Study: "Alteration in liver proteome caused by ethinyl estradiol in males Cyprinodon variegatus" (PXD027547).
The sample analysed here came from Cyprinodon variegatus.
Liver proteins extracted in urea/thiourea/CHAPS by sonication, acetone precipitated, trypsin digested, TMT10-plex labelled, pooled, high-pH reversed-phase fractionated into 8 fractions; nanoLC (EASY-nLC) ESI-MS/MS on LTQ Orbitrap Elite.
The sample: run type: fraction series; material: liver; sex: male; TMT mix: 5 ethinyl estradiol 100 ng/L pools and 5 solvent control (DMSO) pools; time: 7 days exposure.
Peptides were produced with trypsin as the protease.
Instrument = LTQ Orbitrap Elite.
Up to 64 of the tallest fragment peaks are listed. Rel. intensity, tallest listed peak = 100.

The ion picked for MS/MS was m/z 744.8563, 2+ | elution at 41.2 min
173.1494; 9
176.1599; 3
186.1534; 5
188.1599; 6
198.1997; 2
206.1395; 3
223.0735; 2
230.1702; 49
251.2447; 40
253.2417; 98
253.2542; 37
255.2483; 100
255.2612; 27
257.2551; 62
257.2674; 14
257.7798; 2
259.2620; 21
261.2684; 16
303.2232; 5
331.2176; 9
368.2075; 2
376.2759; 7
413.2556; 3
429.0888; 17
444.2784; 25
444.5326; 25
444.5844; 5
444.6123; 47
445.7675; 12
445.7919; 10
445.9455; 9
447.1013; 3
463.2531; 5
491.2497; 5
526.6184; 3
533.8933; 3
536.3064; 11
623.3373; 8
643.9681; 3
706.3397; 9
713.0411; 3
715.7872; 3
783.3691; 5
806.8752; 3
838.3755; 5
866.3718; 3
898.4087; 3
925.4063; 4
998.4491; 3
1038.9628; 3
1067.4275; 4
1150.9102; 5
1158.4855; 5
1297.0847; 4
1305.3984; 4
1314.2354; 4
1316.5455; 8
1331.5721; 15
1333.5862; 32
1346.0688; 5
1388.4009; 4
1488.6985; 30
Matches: {"[TMT6plex]-TC[Carbamidomethyl]TNC[Carbamidomethyl]SC[Carbamidomethyl]K[TMT6plex]": "strong"}
Calculated monoisotopic mass: 1487.6937 Da
Precursor mass error: +3.0 ppm
Share of listed intensity explained: 18%
Cleavages seen: 6 of 7
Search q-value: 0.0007
Source protein: Metallothionein (A0A3Q2FS41)
Observed mass: 1487.698 Da
Termini: one end was not made by the enzyme
Residues the ladder does not order: T3-N4
Fragment matches: 376.28 y1, 536.31 y2, 623.34 y3, 783.37 y4, 1158.49 y7, 331.22 b1, 491.25 b2, 706.34 b4, 866.37 b5, 303.22 a1, 463.25 a2, 838.38 a5, 1488.70 p, 230.17 intact tag